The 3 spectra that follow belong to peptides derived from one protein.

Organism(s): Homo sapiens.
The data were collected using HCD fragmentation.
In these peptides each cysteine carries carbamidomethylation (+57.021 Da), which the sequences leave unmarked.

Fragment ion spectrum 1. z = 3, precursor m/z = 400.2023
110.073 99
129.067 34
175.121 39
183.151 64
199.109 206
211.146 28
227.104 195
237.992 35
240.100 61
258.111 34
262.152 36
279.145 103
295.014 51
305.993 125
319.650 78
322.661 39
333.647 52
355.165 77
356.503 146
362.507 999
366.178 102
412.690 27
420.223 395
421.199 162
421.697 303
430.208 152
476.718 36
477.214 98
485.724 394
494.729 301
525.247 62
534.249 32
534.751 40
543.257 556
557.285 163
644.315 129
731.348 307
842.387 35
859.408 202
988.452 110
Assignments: 175.121 y1 +R, 262.152 y2 +S, 420.223 y4 +GT, 557.285 y5 +H, 279.145 y5++, 644.315 y6 +S, 322.661 y6++, 731.348 y7 +S, 366.178 y7++, 859.408 y8 +Q, 430.208 y8++, 988.452 y9 +E, 494.729 y9++, 543.257 y10++ +P, 362.507 y10+++, 211.146 b2 +LP, 842.387 y8-NH3, 421.199 y8-H2O++, 421.697 y8-NH3++, 485.724 y9-H2O++, 534.249 y10-H2O++, 183.151 a2, 199.109 int. PE-CO, 227.104 int. PE, 240.100 int. EQ-H2O, 258.111 int. EQ, 355.165 int. PEQ, 110.073 imm(H), 534.751 y10-H2O++ isotope
Rank 1: LPEQSSHGTSR 99%

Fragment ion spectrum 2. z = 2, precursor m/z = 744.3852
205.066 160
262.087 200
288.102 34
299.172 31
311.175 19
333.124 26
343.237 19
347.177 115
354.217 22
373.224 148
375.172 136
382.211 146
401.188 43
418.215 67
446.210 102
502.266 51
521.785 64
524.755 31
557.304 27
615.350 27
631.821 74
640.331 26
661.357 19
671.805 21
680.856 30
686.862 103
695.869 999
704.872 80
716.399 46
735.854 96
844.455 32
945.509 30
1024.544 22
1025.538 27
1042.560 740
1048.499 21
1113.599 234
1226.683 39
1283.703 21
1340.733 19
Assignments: 373.224 y3 +PTR, 502.266 y4 +E, 615.350 y5 +L, 716.399 y6 +T, 844.455 y7 +Q, 945.509 y8 +T, 1042.560 y9 +P, 521.785 y9++, 1113.599 y10 +A, 557.304 y10++, 1226.683 y11 +L, 1283.703 y12 +G, 1340.733 y13 +G, 205.066 b2 +M[Oxidation]G, 262.087 b3 +G, 375.172 b4 +L, 446.210 b5 +A, 1024.544 y9-H2O, 1025.538 y9-NH3, 311.175 b4-CH4SO, 382.211 b5-CH4SO, 347.177 a4, 418.215 a5, 299.172 int. GGLA
Rank 1: M[Oxidation]GGLAPTQTLEPTR 99%

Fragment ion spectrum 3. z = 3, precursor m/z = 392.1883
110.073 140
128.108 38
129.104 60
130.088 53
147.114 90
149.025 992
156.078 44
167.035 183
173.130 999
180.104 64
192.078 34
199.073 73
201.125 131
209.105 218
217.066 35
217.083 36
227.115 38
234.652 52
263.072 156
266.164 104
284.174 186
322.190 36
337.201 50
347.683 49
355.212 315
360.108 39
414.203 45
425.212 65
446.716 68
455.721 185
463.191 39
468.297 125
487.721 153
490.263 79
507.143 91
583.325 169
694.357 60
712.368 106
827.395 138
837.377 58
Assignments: 147.114 y1 +K, 284.174 y2 +H, 355.212 y3 +A, 468.297 y4 +I, 234.652 y4++, 583.325 y5 +D, 712.368 y6 +E, 827.395 y7 +D, 414.203 y7++, 487.721 y8++ +M[Oxidation], 201.125 b2 +SL, 463.191 b4 +M[Oxidation]D, 129.104 y1-H2O, 130.088 y1-NH3, 266.164 y2-H2O, 337.201 y3-H2O, 694.357 y6-H2O, 347.683 y6-H2O++, 455.721 y8-CH4SO++, 173.130 a2, 209.105 int. AH, 263.072 int. M[Oxidation]D, 322.190 int. IAH, 360.108 int. DED, 507.143 int. M[Oxidation]DED, 110.073 imm(H)
Rank 1: SLM[Oxidation]DEDIAHK 99%

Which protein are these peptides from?
Glutamate receptor ionotropic, delta-1 (GRID1, Q9ULK0).

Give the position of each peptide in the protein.
SLMDEDIAHK (882-891), MGGLAPTQTLEPTR (905-918), LPEQSSHGTSR (931-941).

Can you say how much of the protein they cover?
3% coverage, from 35 of 1009 residues.